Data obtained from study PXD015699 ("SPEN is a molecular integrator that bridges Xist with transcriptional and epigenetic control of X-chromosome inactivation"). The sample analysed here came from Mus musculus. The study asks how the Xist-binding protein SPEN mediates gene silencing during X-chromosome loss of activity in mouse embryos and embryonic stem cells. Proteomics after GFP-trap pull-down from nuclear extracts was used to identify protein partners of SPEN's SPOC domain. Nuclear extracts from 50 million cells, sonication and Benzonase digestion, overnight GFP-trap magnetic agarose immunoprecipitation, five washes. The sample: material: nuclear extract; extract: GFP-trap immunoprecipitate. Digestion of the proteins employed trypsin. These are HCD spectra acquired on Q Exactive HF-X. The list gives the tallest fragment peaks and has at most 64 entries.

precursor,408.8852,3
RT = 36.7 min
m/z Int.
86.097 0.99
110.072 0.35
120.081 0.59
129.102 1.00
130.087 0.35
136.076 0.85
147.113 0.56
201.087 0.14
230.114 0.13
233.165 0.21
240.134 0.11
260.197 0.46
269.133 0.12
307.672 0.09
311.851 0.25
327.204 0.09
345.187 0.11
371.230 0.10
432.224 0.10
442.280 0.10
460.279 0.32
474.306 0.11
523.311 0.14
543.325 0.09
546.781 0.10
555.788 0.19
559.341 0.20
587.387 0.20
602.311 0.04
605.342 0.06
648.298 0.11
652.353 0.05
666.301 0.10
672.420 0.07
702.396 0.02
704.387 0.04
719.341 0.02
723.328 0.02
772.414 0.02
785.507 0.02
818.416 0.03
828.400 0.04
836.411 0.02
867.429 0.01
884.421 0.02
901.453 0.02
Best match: M[Oxidation]NRFTVAELK
How sure: 0.99
Monoisotopic mass: 1223.6332 Da | Explained intensity: 57% | Backbone bonds with an ion: 5 of 9 | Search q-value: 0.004 | From protein: Splicing factor 3B subunit 2 (Sf3b2, Q3UJB0) | Taxon: Mus musculus
Explained peaks: 86.097 imm L/I, 120.081 imm F, 129.102 y1-H2O, 130.087 y1-NH3, 147.113 y1, 201.087 b3-NH3++, 260.197 y2, 371.230 y3-H2O, 460.279 y4, 559.341 y5, 648.298 b5-H2O, 666.301 b5, 772.414 b7-CH4SO, 836.411 b7, 901.453 b8-CH4SO